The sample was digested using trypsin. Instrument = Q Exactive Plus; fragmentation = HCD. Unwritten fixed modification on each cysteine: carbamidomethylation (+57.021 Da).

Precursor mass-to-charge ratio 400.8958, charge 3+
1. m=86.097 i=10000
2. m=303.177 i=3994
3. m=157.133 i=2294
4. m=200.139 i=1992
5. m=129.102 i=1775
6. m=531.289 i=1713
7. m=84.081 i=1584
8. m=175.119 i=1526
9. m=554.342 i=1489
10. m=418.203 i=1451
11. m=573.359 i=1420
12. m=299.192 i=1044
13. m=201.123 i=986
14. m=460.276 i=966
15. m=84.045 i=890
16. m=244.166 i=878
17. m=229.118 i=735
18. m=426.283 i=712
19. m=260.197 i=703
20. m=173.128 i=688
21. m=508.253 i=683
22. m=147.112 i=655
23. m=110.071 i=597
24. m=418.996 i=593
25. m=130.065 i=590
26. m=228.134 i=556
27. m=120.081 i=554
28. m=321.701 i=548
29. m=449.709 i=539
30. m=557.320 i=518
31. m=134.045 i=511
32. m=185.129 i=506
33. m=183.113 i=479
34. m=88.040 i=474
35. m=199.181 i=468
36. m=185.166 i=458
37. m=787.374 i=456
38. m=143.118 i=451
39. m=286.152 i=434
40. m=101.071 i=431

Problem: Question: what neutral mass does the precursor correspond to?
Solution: M = (m/z − 1.00728) × 3 = 1199.666 Da.

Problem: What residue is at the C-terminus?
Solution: That is arginine (R).

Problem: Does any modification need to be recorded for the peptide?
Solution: None.

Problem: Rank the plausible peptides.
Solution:
1) IKEWILDQR (prob. 0.99)

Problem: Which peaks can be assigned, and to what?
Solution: 86.097 (imm. L/I); 303.177 (y_2); 531.289 (y_4); 84.081 (imm. K-17); 175.119 (y_1); 418.203 (y_3); 201.123 (internal-LD-28); 84.045 (imm. E-18); 229.118 (internal-LD); 88.040 (imm. D); 286.152 (y_2-17); 101.071 (imm. Q)